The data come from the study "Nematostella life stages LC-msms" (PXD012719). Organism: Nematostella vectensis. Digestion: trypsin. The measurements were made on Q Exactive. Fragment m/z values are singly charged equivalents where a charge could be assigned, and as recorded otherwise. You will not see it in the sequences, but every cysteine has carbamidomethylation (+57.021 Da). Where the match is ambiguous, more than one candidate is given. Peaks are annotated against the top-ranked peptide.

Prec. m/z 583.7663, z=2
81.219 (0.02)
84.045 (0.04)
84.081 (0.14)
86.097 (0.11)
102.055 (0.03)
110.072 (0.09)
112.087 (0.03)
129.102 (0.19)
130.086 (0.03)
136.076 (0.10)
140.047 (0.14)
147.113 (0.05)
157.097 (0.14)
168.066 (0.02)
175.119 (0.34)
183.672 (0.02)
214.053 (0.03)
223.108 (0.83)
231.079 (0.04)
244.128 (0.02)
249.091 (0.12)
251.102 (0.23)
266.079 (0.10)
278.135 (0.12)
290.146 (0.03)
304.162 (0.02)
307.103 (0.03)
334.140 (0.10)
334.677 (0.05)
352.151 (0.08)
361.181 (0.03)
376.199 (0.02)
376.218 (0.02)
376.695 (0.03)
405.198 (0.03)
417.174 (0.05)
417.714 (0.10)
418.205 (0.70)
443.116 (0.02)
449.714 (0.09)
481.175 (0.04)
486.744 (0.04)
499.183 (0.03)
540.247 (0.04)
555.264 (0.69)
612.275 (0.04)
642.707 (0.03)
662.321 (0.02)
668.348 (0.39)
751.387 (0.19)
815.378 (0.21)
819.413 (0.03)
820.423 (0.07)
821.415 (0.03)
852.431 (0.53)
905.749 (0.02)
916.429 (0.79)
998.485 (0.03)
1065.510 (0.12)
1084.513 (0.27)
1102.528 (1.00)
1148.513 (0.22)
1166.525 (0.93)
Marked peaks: 175.119 (y1 +R); 290.146 (y2 +D); 361.181 (y3 +A); 418.205 (y4 +G); 555.264 (y5 +H); 278.135 (y5 2+); 668.348 (y6 +L); 334.677 (y6 2+); 815.378 (y7 +M[+15.9949]); 916.429 (y8 +T); 540.247 (y9 2+ +Y); 251.102 (b2 +SY); 352.151 (b3 +T); 499.183 (b4 +M[+15.9949]); 612.275 (b5 +L); 751.387 (y7-CH4SO); 852.431 (y8-CH4SO); 449.714 (y8-H2O 2+); 334.140 (b3-H2O); 481.175 (b4-H2O); 223.108 (a2); 1166.525 (prec); 231.079 (internal-TM[+15.9949]-H2O); 249.091 (internal-TM[+15.9949]); 86.097 (Imm-L/I); 110.072 (Imm-H); 112.087 (Imm-R-NH3); 136.076 (Imm-Y)
Best candidate: SYTM[+15.9949]LHGADR
Assignment confidence: very high
Not ruled out: n/a
Modified residues: oxidation on M4 | Intensity explained: 69% | Bond coverage: 9 of 9 | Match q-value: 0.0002 | Observed mass: 1165.518 Da